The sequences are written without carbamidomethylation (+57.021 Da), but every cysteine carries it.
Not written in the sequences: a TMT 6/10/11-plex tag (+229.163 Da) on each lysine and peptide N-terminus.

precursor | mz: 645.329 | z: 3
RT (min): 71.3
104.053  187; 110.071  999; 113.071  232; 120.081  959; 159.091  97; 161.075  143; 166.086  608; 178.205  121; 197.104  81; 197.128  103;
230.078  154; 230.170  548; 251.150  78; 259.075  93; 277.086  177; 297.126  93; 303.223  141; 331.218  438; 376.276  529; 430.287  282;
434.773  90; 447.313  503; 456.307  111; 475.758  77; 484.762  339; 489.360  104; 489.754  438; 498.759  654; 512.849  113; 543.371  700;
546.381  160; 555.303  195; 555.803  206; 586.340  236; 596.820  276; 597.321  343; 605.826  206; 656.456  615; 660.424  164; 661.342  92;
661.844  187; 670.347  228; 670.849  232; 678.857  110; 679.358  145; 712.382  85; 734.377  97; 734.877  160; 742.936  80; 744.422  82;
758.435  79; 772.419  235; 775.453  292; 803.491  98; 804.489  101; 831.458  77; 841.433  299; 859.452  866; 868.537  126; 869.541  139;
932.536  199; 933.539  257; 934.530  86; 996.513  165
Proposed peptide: TPGTWSHITEQIGMF (0.99)
Modifications: only the fixed ones; Theoretical neutral mass: 1932.9607 Da; Share of listed intensity explained: 55%; Cleavages seen: 11 of 14; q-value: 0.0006; Observed mass: 1932.965 Da; Stretches of unproven order: P2-T4, I12-G13
Matched peaks:
104.05,M immonium
110.07,H immonium
120.08,F immonium
159.09,W immonium
166.09,y1+
230.17,whole tag
251.15,int. HI
297.13,y2+
303.22,a1+
331.22,b1+
489.75,b7-H2O++
498.76,b7++
555.30,b8++
555.80,b8++ isotope
586.34,b4+
596.82,b9-H2O++
597.32,b9-H2O++ isotope
605.83,b9++
661.34,b10-H2O++
670.35,b10++
670.85,b10++ isotope
734.38,b11++
734.88,b11++ isotope
744.42,a5+
772.42,b5+
831.46,a6+
859.45,b6+
996.51,b7+

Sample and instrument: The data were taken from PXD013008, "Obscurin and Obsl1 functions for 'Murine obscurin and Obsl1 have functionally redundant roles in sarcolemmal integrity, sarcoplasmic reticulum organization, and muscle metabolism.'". The sample was taken from Mus musculus. Digestion of the proteins employed trypsin. Precursors were fragmented using HCD; instrument: LTQ Orbitrap Elite.